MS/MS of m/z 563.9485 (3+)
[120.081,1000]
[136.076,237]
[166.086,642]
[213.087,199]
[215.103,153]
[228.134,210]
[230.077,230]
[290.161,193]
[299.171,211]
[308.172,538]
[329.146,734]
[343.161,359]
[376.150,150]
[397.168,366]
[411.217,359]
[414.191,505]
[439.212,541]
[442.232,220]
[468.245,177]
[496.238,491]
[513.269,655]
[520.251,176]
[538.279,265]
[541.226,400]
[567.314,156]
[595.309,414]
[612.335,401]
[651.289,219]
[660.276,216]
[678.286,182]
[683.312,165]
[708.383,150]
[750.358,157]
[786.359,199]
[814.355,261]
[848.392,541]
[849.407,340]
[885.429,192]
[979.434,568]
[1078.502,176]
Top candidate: VDNLAVVMGLHPDYF - 99%
Mods: none; Molecular formula: C78H116N18O22S; Error: +0.3 ppm; Share of listed intensity explained: 71%; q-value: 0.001; Protein: Sestrin-2 (SESN2, P58004); Specificity: one end was not made by the enzyme
Interpreted peaks: {"immonium F": 120.081, "immonium Y": 136.076, "y1": 166.086, "PD internal": 213.087, "b2": 215.103, "NL internal": 228.134, "DN internal": 230.077, "NLA internal": 299.171, "GLH internal": 308.172, "b3": 329.146, "DNL internal": 343.161, "PDY internal": 376.150, "MGLH internal": 439.212, "b4": 442.232, "b5-NH3": 496.238, "b5": 513.269, "y4": 541.226, "b6-NH3": 595.309, "b6": 612.335, "y5-H2O": 660.276, "y5": 678.286, "y7": 848.392, "y8": 979.434, "y9": 1078.502}

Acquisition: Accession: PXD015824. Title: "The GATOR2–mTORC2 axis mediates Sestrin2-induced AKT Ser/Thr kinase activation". The sample was obtained from Homo sapiens. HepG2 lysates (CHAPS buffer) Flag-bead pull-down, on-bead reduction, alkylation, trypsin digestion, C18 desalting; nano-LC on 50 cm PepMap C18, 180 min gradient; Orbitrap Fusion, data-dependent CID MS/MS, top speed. Conditions of this sample: strain: HepG2; material: cell lysate; extract: anti-Flag pull-down; time: 24 h after adenovirus. Proteolysis: trypsin. Fragmentation by HCD; spectra measured on Orbitrap Fusion.